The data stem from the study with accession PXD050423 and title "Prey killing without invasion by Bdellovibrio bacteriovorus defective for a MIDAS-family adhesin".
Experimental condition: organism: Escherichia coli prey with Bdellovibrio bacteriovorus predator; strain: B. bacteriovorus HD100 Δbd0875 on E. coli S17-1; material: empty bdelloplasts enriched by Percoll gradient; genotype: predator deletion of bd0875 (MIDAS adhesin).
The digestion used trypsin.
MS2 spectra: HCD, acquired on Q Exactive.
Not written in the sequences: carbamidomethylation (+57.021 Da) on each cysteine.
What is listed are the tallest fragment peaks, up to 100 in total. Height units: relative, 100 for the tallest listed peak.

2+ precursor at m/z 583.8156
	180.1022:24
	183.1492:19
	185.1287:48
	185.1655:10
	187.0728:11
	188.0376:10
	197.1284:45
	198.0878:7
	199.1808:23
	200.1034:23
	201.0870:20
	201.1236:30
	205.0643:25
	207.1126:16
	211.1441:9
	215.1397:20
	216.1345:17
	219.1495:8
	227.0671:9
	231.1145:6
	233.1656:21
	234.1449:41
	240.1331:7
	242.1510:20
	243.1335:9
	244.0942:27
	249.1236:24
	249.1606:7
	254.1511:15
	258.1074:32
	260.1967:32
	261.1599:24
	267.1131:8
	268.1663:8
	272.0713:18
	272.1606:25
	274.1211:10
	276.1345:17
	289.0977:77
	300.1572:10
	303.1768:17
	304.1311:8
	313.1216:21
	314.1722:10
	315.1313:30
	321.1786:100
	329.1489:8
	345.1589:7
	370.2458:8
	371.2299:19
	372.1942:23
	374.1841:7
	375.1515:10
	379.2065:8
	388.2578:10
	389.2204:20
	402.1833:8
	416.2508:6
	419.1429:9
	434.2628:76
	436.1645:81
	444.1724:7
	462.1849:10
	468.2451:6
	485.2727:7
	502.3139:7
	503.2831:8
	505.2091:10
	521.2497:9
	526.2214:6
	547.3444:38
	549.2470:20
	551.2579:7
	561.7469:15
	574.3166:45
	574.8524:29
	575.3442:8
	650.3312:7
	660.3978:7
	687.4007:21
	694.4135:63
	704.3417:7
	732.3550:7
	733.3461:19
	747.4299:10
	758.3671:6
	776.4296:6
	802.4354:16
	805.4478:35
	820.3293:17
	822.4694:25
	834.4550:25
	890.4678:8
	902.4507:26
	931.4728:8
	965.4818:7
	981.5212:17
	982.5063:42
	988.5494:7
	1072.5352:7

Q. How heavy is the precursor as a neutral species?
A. 1165.617 Da, calculated as (m/z − 1.00728) × 2.

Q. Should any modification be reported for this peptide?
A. Nope.

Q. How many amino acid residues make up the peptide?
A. The peptide has 10 residues.

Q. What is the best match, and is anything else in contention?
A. ALCQFILSSK
Confidence: 99%
Alternatives: none found

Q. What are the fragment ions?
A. 185.1287 (b2+), 216.1345 (y2-H2O+), 234.1449 (y2+), 321.1786 (y3+), 345.1589 (b3+), 389.2204 (internal-QFI), 402.1833 (internal-LCQ), 416.2508 (y4-H2O+), 434.2628 (y4+), 436.1645 (internal-CQF), 547.3444 (y5+), 549.2470 (internal-LCQF), 694.4135 (y6+), 805.4478 (y7-NH3+), 822.4694 (y7+), 965.4818 (y8-NH3+), 982.5063 (y8+)

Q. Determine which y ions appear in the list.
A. y2, y3, y4, y5, y6, y7 and y8.

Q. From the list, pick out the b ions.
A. b2 and b3.